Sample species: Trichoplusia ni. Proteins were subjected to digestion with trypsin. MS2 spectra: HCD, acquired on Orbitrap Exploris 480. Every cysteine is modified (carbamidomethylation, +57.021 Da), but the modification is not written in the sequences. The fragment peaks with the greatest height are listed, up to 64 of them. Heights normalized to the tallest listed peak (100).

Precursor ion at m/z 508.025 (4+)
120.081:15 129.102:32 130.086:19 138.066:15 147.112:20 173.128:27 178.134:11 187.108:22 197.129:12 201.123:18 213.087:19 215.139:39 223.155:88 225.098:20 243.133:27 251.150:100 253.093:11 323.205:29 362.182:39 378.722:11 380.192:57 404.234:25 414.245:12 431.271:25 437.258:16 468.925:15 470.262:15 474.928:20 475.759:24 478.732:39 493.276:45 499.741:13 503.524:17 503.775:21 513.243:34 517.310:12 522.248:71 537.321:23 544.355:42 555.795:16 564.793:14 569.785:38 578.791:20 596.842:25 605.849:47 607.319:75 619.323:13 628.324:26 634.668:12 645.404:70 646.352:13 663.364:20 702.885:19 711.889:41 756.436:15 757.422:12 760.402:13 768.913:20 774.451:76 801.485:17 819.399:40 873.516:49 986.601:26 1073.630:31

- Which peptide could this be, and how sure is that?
  HLEINPDHSIVETLRQK, probability 0.99

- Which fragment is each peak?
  [(129.10, "y1-H2O"), (130.09, "y1-NH3"), (147.11, "y1"), (173.13, "internal SI-CO"), (197.13, "internal TL-H2O"), (201.12, "internal SI"), (213.09, "internal PD"), (215.14, "internal TL"), (223.16, "a2"), (225.10, "internal HS"), (243.13, "internal LE"), (251.15, "b2"), (253.09, "internal DH"), (323.21, "y5 2+"), (362.18, "b3-H2O"), (378.72, "y6-H2O 2+"), (380.19, "b3"), (404.23, "y10 3+"), (414.25, "y3-NH3"), (431.27, "y3"), (437.26, "y7 2+"), (470.26, "internal LEIN"), (474.93, "y12 3+"), (478.73, "b8 2+"), (493.28, "b4"), (503.52, "prec-H2O 4+"), (503.78, "prec-H2O 4+ 13C"), (513.24, "b9-H2O 2+"), (522.25, "b9 2+"), (537.32, "y9 2+"), (544.36, "y4"), (569.79, "b10-H2O 2+"), (578.79, "b10 2+"), (596.84, "y10-H2O 2+"), (605.85, "y10 2+"), (607.32, "b5"), (619.32, "b11-H2O 2+"), (628.32, "b11 2+"), (645.40, "y5"), (663.36, "y11 2+"), (702.89, "y12-H2O 2+"), (711.89, "y12 2+"), (756.44, "y6-H2O"), (757.42, "y6-NH3"), (760.40, "y13-NH3 2+"), (768.91, "y13 2+"), (774.45, "y6"), (819.40, "b7"), (873.52, "y7"), (986.60, "y8"), (1073.63, "y9")]

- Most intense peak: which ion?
  Ion b2 is the peak at m/z 251.150: the first 2 residues (HL), charge 1+.

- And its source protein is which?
  Heat shock protein 83 (LOC113496266, A0A7E5VSK5), residues 624 to 640.